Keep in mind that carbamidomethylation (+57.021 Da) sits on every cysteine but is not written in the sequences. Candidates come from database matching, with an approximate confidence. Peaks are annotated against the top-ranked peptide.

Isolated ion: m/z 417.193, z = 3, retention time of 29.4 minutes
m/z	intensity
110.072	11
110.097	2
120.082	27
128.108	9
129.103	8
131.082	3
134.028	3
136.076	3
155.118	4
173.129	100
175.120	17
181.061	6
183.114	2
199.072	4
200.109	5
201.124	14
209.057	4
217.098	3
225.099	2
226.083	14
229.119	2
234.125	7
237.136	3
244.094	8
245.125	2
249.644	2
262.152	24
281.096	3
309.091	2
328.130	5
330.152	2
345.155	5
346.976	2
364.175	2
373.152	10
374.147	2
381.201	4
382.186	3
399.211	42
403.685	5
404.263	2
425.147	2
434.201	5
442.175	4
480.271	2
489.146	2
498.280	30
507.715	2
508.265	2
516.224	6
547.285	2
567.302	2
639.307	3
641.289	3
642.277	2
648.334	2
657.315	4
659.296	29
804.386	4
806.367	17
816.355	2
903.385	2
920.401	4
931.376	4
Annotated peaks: 175.120 -> y1 +R, 262.152 -> y2 +S, 399.211 -> y3 +H, 200.109 -> y3²⁺, 498.280 -> y4 +V, 249.644 -> y4²⁺, 920.401 -> y7 +N(+0.98)FC, 201.124 -> b2 +TV, 245.125 -> y2-NH3, 381.201 -> y3-H2O, 382.186 -> y3-NH3, 480.271 -> y4-H2O, 641.289 -> y5-NH3, 903.385 -> y7-NH3, 516.224 -> y8-H2O²⁺, 183.114 -> b2-H2O, 173.129 -> a2, 225.099 -> internal HS, 229.119 -> internal VE, 237.136 -> internal VH, 110.072 -> imm(H), 120.082 -> imm(F)
Potential peptides:
  TVEN(+0.98)FCVHSR, 99%
Modified residues: deamidation on N4
Molecular formula: C52H80N16O18S
Theoretical neutral mass: 1248.5557 Da
Neutral mass: 1248.557 Da

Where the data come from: Origin (species): Homo sapiens. The digest was prepared with trypsin. Fragmentation by HCD.